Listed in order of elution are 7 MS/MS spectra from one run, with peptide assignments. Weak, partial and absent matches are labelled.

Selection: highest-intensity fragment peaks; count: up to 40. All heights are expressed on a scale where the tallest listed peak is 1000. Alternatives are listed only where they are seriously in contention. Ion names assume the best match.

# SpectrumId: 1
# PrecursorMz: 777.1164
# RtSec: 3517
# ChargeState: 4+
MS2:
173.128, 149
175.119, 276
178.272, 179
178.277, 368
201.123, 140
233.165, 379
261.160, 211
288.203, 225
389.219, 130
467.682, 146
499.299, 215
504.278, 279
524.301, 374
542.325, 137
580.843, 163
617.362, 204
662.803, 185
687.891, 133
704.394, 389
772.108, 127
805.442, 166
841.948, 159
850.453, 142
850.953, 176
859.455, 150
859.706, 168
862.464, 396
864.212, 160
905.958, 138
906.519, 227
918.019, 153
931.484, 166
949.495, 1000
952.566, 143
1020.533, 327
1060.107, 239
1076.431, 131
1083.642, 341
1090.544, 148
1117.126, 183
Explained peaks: 175.119 (y1 +R), 288.203 (y2 +I), 504.278 (y4 +SE), 617.362 (y5 +L), 704.394 (y6 +S), 805.442 (y7 +T), 862.464 (y8 +G), 949.495 (y9 +S), 1020.533 (y10 +A), 850.453 (y17²⁺), 261.160 (b2 +LF), 389.219 (b3 +Q), 1076.431 (b10), 931.484 (y9-H2O), 841.948 (y17-NH3²⁺), 233.165 (a2), 173.128 (int(SL-CO)), 201.123 (int(SL)), 850.953 (y17²⁺ iso1)
Peptide call: LFQASTM(ox)DAASQDPIGGLNQASGTSLSEIR with an aluminium ion in place of three protons (+23.958 Da); the site is not settled, tentative

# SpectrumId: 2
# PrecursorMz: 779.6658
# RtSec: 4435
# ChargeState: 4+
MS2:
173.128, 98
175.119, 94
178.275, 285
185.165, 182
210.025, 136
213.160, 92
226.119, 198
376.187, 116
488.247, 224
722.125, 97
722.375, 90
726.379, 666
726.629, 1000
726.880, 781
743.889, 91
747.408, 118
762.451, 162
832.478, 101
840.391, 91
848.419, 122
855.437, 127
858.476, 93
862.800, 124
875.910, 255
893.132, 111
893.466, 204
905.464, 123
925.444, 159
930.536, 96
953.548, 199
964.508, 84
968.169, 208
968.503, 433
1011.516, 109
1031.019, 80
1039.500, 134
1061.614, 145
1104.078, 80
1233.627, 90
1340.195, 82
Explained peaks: 488.247 (y8²⁺), 848.419 (y14²⁺), 1011.516 (y17²⁺ +NVI), 855.437 (y22³⁺), 893.132 (y23³⁺ +L), 968.169 (y25³⁺ +PQ), 726.379 (y25⁴⁺), 213.160 (b2 +VI), 762.451 (b7-H2O), 953.548 (b17-H2O²⁺), 185.165 (a2), 726.629 (y25⁴⁺ iso1), 726.880 (y25⁴⁺ iso2), 893.466 (y23³⁺ iso1), 968.503 (y25³⁺ iso1)
Peptide call: VIPQLTQEAINVIVKNYTDLRNDDNTK isolated at M+1, tentative

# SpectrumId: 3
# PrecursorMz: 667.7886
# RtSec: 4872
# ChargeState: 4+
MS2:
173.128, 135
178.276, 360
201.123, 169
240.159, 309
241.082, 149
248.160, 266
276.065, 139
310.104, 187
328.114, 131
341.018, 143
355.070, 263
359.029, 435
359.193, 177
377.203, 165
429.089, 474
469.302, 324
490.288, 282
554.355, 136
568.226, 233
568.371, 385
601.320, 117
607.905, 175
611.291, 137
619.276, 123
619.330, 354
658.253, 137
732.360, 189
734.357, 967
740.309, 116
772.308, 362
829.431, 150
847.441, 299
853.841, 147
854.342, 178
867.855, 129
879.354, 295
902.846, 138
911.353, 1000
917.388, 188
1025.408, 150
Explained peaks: 248.160 (y2 +TK), 377.203 (y3 +E), 490.288 (y4 +I), 619.330 (y5 +E), 734.357 (y6 +D), 847.441 (y7 +L), 867.855 (y14²⁺), 917.388 (y15²⁺ +V), 276.065 (b2 +DC(cam)), 359.193 (y3-H2O), 601.320 (y5-H2O), 829.431 (y7-H2O)
Peptide call: DC(cam)M(ox)VSLIVDNNLDYDLDEIETK plus a calcium ion in place of two protons (+37.947 Da), site not determined, tentative

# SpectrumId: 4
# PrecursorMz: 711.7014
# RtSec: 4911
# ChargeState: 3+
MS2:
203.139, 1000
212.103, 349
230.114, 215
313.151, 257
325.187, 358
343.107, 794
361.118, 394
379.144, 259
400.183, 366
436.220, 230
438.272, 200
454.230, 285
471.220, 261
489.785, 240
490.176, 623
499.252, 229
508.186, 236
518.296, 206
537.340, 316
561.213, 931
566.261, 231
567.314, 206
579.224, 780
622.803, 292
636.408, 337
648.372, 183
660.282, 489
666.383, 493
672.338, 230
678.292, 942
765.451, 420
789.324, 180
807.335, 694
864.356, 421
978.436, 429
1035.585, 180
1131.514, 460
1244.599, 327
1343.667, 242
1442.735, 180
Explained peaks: 203.139 (y2 +LA), 361.118 (b3 +EAC(cam)), 508.186 (b4 +F), 579.224 (b5 +A), 678.292 (b6 +V), 807.335 (b7 +E), 864.356 (b8 +G), 1131.514 (b10 +PK(ac)), 566.261 (b10²⁺), 1244.599 (b11 +L), 622.803 (b11²⁺), 1343.667 (b12 +V), 672.338 (b12²⁺), 1442.735 (b13 +V), 343.107 (b3-H2O), 490.176 (b4-H2O), 561.213 (b5-H2O), 660.282 (b6-H2O), 789.324 (b7-H2O), 212.103 (int(TQ-H2O)), 230.114 (int(TQ)), 325.187 (int(GPK(ac))), 379.144 (int(AC(cam)F)), 438.272 (int(GPK(ac)L)), 454.230 (int(EGPK(ac)))
Peptide call: EAC(cam)FAVEGPK(ac)LVVSTQTALA, good
Monoisotopic mass: 2132.0824 Da
Intensity explained: 72%
Bonds covered: 11 of 19
From protein: Albumin (ALB, P02769)
Position in protein: 588-607

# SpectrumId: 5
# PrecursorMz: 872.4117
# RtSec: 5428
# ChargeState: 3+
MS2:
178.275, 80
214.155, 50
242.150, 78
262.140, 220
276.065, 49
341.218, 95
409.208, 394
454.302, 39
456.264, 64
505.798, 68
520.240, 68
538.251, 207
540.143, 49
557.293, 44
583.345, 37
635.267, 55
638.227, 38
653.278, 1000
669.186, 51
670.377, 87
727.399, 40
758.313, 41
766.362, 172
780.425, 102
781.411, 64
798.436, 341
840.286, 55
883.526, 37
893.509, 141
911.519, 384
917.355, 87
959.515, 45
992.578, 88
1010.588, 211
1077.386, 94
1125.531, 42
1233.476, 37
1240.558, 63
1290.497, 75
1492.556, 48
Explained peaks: 262.140 (y2 +DK), 409.208 (y3 +F), 538.251 (y4 +E), 653.278 (y5 +D), 766.362 (y6 +I), 917.355 (y7 +C(triox)), 1077.386 (y8 +C(cam)), 1233.476 (y10 +GV), 1290.497 (y11 +G), 1492.556 (y13 +SD), 242.150 (b2 +QL), 341.218 (b3 +V), 454.302 (b4 +L), 583.345 (b5 +E), 670.377 (b6 +S), 727.399 (b7 +G), 798.436 (b8 +A), 911.519 (b9 +L), 1010.588 (b10 +V), 520.240 (y4-H2O), 635.267 (y5-H2O), 780.425 (b8-H2O), 781.411 (b8-NH3), 893.509 (b9-H2O), 992.578 (b10-H2O), 214.155 (a2), 883.526 (a9), 540.143 (int(C(cam)C(triox)ID))
Peptide call: QLVLESGALVLSDGGVC(cam)C(triox)IDEFDK, good
Monoisotopic mass: 2614.2142 Da
Intensity explained: 87%
Bonds covered: 19 of 23
From protein: DNA replication licensing factor MCM4 (MCM4, P30665)
Position in protein: 613-636

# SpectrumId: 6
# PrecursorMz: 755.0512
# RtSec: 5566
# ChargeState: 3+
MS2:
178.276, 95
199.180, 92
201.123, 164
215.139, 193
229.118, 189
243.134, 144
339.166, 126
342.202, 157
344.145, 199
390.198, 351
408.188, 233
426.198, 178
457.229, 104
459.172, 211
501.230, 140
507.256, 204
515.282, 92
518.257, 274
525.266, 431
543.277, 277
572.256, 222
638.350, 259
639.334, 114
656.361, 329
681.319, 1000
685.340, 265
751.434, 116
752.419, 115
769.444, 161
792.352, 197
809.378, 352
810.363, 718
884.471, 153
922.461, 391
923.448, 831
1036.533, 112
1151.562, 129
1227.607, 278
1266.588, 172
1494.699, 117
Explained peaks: 390.198 (y3 +NEK), 518.257 (y4 +Q), 681.319 (y5 +Y), 810.363 (y6 +Q(deam)), 923.448 (y7 +L), 1036.533 (y8 +I), 1151.562 (y9 +D), 1266.588 (y10 +D), 1494.699 (y12 +DL), 243.134 (b2 +EL), 543.277 (b5 +NSV), 656.361 (b6 +I), 769.444 (b7 +I), 884.471 (b8 +D), 1227.607 (b11 +LDD), 501.230 (y4-NH3), 792.352 (y6-H2O), 339.166 (b3-H2O), 426.198 (b4-H2O), 525.266 (b5-H2O), 638.350 (b6-H2O), 639.334 (b6-NH3), 751.434 (b7-H2O), 752.419 (b7-NH3), 215.139 (a2), 515.282 (a5), 201.123 (int(ID-CO)), 229.118 (int(ID)), 342.202 (int(IID)), 344.145 (int(DLD)), 457.229 (int(IDLD)), 459.172 (int(DLDD))
Peptide call: ELNSVIIDLDDILQ(deam)YQNEK, good
Monoisotopic mass: 2262.1267 Da
Intensity explained: 81%
Bonds covered: 13 of 18
From protein: DNA replication licensing factor MCM7 (MCM7, P38132)
Position in protein: 74-92

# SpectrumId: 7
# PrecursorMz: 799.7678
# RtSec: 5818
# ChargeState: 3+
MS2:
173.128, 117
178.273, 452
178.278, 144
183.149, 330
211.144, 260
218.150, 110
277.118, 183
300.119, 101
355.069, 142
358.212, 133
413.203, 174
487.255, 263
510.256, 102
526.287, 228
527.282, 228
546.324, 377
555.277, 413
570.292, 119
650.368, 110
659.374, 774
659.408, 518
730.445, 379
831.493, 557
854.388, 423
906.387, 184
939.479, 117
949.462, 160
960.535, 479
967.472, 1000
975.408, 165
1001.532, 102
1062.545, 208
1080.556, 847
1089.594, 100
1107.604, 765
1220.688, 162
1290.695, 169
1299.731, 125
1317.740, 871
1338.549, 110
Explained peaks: 218.150 (y2 +AK), 546.324 (y5 +TQV), 659.408 (y6 +I), 730.445 (y7 +A), 831.493 (y8 +T), 960.535 (y9 +E), 1107.604 (y10 +F), 1220.688 (y11 +L), 1317.740 (y12 +P), 659.374 (y12²⁺), 555.277 (b5), 854.388 (b8 +PSD), 967.472 (b9 +I), 1080.556 (b10 +I), 1290.695 (b12 +PL), 1089.594 (y10-H2O), 1299.731 (y12-H2O), 650.368 (y12-H2O²⁺), 949.462 (b9-H2O), 1062.545 (b10-H2O), 527.282 (a5), 939.479 (a9), 183.149 (int(IP-CO)), 211.144 (int(IP)), 277.118 (int(FE)), 300.119 (int(PSD)), 358.212 (int(PLF)), 413.203 (int(PSDI)), 487.255 (int(PLFE)), 526.287 (int(PSDII))
Peptide call: KLSD(-h2o)EPSDIIPLFETAITQVAK, speculative; alternatively KLS(-h2o)DEPSDIIPLFETAITQVAK, speculative; alternatively KLSDE(-h2o)PSDIIPLFETAITQVAK, speculative
From protein: Minichromosome maintenance protein 5 (MCM5, P29496)
Position in protein: 78-99

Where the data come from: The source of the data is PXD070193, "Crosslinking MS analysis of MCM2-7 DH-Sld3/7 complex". The biological source of the sample is Saccharomyces cerevisiae. Sample details: run type: fraction series; material: purified MCM2-7 double hexamer-Sld3/Sld7 protein complex; treatment: BS3 crosslinking; dose: 5 mM BS3; extract: tryptic peptides, size exclusion enriched crosslinked peptides; fraction: SEC fraction 7. Digestion protease: trypsin. Acquisition was done on Orbitrap Fusion Lumos.